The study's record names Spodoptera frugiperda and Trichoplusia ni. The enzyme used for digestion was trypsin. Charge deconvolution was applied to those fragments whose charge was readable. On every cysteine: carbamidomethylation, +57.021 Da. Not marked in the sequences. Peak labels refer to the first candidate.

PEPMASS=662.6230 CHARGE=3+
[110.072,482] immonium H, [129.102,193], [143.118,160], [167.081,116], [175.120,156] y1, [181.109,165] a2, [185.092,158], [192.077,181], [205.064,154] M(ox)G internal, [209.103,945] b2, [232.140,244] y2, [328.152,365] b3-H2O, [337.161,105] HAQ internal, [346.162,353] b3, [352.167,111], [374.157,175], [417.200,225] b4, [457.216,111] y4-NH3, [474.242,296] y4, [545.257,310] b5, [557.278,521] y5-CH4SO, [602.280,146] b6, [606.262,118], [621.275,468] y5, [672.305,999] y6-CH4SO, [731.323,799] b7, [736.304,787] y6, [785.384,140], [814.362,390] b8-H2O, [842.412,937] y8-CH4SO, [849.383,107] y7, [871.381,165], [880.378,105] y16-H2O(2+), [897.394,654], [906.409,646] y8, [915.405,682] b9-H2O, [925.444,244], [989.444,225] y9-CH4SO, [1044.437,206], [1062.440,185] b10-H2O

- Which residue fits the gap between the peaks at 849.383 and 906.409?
  The spacing of 57.026 matches glycine (G), whose residue mass is 57.021.

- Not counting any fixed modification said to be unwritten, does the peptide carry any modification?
  Yes, as follows: oxidation on M10 and oxidation on M14.

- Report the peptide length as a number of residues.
  Length: 18 residues.

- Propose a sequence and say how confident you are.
  AHHAQGETTM(ox)GLDM(ox)QNGR (confident)

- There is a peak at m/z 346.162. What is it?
  It is b3 at m/z 346.162: the first 3 residues (AHH), charge 1+.

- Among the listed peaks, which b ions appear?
  b2, b3, b4, b5, b6 and b7.

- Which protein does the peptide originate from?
  T-complex protein 1 subunit beta (LOC118263692, A0A9R0CWS6, Spodoptera frugiperda), residues 489 to 506 (other genes whose proteins hold it: 1).